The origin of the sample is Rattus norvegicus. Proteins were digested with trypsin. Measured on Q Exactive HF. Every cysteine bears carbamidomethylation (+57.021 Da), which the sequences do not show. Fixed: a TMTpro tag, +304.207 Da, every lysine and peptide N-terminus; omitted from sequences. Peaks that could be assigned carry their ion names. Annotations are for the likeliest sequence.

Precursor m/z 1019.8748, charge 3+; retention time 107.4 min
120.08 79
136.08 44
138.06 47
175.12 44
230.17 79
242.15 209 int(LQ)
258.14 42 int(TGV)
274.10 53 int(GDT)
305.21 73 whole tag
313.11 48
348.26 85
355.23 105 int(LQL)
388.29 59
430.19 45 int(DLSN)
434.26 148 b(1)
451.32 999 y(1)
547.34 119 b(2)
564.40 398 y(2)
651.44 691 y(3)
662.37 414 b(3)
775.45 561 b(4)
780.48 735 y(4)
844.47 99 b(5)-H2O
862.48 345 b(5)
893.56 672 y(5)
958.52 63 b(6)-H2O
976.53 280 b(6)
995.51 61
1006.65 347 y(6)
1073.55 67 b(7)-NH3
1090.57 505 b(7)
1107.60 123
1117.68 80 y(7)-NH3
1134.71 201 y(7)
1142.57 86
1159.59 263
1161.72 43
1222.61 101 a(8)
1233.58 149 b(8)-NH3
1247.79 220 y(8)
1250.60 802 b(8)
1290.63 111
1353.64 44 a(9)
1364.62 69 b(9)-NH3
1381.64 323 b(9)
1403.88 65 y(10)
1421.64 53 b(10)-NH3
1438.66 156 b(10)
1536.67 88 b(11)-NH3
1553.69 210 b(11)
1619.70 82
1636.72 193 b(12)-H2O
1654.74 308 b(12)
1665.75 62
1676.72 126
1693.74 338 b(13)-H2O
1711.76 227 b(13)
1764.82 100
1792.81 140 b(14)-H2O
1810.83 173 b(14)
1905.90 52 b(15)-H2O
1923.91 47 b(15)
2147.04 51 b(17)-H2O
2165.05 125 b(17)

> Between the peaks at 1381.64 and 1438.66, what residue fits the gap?
The distance between the peaks is 57.02, which fits the residue mass of glycine (G), 57.02.

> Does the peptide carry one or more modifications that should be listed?
No modification to report.

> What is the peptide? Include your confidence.
ELDLSNNCMGDTGVLQLLESLK
Confidence: 99%
Alternative assignments: none found

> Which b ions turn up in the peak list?
b1, b2, b3, b4, b5, b6, b7, b8, b9, b10, b11, b12, b13, b14, b15 and b17.